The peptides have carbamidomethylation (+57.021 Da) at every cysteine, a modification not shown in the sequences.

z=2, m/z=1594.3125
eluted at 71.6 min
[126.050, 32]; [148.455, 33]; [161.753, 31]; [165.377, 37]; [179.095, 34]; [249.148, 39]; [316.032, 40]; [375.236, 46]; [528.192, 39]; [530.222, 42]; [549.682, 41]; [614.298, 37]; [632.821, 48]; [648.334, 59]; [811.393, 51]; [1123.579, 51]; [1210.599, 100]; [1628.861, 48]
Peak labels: 648.334 [y6], 811.393 [y7 +Y], 1123.579 [y11], 1210.599 [y12 +S]
Candidates, best first:
- IGLAAGLEAEYQVSDIFSLSAGAIYSQQGTK [tentative]

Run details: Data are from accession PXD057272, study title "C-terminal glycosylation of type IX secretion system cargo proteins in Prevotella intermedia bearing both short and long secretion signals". Organism(s): Prevotella intermedia ATCC 25611 = DSM 20706. Sample details: strain: ATCC 25611; medium: brain-heart infusion and tryptic soy broth with hemin, vitamin K and cysteine; time: 24 h growth. Digestion was done with trypsin. Instrument | Orbitrap Fusion Lumos.